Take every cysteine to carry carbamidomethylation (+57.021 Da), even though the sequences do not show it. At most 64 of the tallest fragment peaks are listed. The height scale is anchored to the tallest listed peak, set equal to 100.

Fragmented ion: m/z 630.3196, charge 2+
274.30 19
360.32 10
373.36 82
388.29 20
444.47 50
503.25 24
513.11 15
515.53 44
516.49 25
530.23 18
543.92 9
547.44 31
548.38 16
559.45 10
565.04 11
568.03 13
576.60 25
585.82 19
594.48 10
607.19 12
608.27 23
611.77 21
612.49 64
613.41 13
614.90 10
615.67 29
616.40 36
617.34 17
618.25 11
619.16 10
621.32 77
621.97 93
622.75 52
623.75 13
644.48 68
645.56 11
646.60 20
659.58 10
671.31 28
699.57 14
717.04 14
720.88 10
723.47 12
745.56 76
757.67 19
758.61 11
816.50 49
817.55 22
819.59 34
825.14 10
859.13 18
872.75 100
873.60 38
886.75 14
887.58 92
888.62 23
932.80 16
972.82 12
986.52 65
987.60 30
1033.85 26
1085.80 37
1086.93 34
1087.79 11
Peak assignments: y2 = 274.30, y3 = 373.36, y4 = 444.47, y5 = 515.53, y6 = 644.48, y7 = 757.67, y8 = 872.75, y10(2+) = 543.92, b3 = 388.29, b4 = 503.25, b5 = 616.40, b6 = 745.56, b7 = 816.50, b8 = 887.58, b9 = 986.52, b10 = 1085.80, a3 = 360.32, parent-H2O(2+) = 621.32, b5 isotope = 617.34, y6 isotope = 645.56, y7 isotope = 758.61, b7 isotope = 817.55, y8 isotope = 873.60, b8 isotope = 888.62, b9 isotope = 987.60
Top candidate: (ac)-MDVDLEAAVVR
Estimated probability: 0.99
Mods: acetylation on the N-terminus
Theoretical neutral mass: 1258.6227 Da
Intensity explained: 55%
Bond coverage: 9 of 10
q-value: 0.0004
Observed mass: 1258.625 Da
Residues whose order the peaks leave open: D2-V3

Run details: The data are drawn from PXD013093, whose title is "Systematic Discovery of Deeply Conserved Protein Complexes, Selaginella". The specimen is from Selaginella moellendorffii. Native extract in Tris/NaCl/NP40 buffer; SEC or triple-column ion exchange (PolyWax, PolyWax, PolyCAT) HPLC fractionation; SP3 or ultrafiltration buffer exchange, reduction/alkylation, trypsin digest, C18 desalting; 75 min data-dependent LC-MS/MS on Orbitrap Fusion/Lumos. Recorded for this sample: run type: fraction series; material: green tissue; extract: native protein extract, size exclusion chromatography; fraction: SEC fraction 33. Digestion of the proteins employed trypsin. Run on Orbitrap Fusion Lumos. Fragment tolerance: 0.5 m/z.